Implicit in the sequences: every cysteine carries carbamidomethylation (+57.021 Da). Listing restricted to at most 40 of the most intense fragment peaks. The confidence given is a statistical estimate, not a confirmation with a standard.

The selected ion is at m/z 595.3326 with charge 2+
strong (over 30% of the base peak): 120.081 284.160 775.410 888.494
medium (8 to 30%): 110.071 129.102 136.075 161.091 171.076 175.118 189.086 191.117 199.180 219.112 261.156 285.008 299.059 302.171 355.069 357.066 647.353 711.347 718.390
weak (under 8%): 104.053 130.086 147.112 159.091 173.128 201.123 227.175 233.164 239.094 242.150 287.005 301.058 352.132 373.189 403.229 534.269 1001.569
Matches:
- TSLIGALMVER (confidence 99%)
Modified residues: none
Elemental formula: C51H92N14O16S
Precursor error: -2.5 ppm
Matched intensity: 59%
Bond coverage: 8 of 10
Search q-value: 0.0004
Observed mass: 1188.651 Da
Order not shown by the fragments: T1-S2, V9-E10
Matched peaks: 104.053 = immonium M, 161.091 = a_2, 171.076 = b_2-H2O, 173.128 = internal-SL-CO, 175.118 = y_1, 189.086 = b_2, 199.180 = internal-LI-CO, 201.123 = internal-SL, 227.175 = internal-LI, 242.150 = internal-IGA, 284.160 = b_3-H2O, 302.171 = b_3, 373.189 = internal-GALM, 403.229 = y_3, 534.269 = y_4, 647.353 = y_5, 718.390 = y_6, 775.410 = y_7, 888.494 = y_8, 1001.569 = y_9

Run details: enzyme=trypsin. What were the spectra measured on? Q Exactive. Multiply charged fragments may be listed at their singly charged m/z, since the data were charge-deconvoluted.